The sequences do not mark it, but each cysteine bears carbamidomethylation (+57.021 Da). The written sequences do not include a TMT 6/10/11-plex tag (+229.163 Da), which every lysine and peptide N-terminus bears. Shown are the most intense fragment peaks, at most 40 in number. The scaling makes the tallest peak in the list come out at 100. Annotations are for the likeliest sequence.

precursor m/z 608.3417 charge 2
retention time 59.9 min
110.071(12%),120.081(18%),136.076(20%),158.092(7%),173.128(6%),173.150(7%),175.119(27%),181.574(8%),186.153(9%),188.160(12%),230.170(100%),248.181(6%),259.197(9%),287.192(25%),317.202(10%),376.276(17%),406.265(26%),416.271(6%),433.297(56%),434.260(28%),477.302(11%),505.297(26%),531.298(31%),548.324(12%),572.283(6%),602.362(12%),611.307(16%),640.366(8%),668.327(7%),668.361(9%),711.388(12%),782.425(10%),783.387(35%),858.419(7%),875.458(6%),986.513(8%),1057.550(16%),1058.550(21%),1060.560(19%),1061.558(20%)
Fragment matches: {"y1 +K": 376.276, "y2 +G": 433.297, "y3 +D": 548.324, "y4 +Y": 711.388, "y5 +A": 782.425, "b1 +G": 287.192, "b2 +F": 434.260, "b3 +A": 505.297, "b4 +Y": 668.361, "b5 +D": 783.387, "y2-NH3": 416.271, "y3-NH3": 531.298, "a1": 259.197, "a2": 406.265, "a3": 477.302, "a4": 640.366, "immonium F": 120.081, "immonium Y": 136.076, "cleaved tag": 230.170}
Candidate: GFAYDGK
Probability: 0.99
Alternatives: none in contention
PTMs: only the fixed ones
Theoretical neutral mass: 1214.6701 Da
Precursor mass error: -1.0 ppm
Cleavages seen: 6 of 6
From protein: Neurolysin, mitochondrial (Nln, Q91YP2)
Precursor neutral mass: 1214.669 Da
Order not shown by the fragments: none

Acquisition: The sample is from Mus musculus. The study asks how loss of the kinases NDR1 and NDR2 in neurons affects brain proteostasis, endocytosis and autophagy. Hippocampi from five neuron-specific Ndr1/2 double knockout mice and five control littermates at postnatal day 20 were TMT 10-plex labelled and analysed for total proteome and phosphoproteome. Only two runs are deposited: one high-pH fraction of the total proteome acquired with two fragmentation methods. Experimental condition: strain: C57BL/6J background; material: hippocampus; time: postnatal day 20; extract: total proteome (phospho-enrichment flow-through), high-pH reversed-phase fraction; tmt mix: 5 control and 5 Ndr1/2 double knockout hippocampi; fraction: high-pH fraction 4. The digesting enzyme was trypsin. Acquisition: HCD on Orbitrap Eclipse.